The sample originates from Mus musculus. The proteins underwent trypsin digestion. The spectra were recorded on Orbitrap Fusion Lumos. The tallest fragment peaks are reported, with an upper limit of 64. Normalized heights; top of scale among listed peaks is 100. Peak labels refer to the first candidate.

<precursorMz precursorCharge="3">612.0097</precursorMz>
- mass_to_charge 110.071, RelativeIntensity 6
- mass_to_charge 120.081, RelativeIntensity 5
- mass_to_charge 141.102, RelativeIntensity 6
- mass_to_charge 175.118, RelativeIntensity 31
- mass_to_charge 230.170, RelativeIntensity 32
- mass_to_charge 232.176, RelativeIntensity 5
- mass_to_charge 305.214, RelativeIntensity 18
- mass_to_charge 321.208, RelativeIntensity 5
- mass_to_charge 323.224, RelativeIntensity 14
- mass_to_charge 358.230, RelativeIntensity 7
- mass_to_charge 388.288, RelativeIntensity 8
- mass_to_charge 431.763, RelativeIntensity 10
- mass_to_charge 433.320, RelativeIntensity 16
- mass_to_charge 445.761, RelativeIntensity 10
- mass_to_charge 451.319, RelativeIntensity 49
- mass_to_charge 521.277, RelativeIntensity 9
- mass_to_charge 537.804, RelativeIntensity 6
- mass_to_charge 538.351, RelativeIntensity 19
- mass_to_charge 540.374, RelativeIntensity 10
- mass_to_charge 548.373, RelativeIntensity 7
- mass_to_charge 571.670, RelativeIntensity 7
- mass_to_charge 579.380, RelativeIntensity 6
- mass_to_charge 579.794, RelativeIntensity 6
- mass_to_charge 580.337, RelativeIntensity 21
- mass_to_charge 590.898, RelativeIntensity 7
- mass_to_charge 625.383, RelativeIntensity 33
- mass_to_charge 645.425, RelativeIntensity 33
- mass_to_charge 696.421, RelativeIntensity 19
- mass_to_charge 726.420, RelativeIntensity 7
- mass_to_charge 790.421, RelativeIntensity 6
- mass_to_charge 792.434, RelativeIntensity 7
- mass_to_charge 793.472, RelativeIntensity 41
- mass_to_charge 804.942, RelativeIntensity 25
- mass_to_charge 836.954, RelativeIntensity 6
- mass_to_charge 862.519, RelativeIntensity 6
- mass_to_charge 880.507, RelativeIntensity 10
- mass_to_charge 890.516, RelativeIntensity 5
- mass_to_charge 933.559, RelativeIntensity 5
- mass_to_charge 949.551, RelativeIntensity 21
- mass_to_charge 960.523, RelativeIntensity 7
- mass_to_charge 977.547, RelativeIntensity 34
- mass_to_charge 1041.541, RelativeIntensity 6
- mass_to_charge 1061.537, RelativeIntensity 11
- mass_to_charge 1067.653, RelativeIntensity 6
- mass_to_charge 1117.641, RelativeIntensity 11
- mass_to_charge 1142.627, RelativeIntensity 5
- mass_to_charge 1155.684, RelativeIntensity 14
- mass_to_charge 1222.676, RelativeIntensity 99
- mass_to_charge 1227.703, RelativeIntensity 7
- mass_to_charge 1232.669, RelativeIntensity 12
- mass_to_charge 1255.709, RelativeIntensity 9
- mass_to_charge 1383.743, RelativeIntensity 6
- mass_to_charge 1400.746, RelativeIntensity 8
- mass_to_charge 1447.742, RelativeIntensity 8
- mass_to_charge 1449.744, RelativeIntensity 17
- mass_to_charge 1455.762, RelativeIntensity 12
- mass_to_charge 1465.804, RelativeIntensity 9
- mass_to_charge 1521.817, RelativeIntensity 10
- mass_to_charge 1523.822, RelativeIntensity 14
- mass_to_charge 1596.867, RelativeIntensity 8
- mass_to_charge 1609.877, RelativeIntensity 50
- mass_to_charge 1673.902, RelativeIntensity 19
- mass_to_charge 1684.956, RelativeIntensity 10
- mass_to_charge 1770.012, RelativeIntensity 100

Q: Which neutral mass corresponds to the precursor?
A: Computed: 1833.007 Da. Method: (m/z − 1.00728) × 3.

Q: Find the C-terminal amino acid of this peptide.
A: K, that is, lysine.

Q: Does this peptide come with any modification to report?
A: Yes; a TMTpro tag on the N-terminus, oxidation on M2 and a TMTpro tag on K11.

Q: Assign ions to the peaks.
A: y1 +K[TMTpro] = 451.319; y2 +S = 538.351; y3 +S = 625.383; y4 +A = 696.421; y5 +P = 793.472; y6 +S = 880.507; b6 = 1041.541; b6++ = 521.277; b4-NH3 = 790.421; b5-CH4SO = 890.516; b6-CH4SO = 977.547; b9-CH4SO = 1232.669; a1 = 433.320; imm F = 120.081; intact tag = 305.214

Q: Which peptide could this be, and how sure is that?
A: [TMTpro]-RM[Oxidation]QAFSPASSK[TMTpro]
Conf.: 0.99
Other candidates: none found

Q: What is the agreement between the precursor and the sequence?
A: Theoretical m/z = 612.0094, thus error = +0.5 ppm.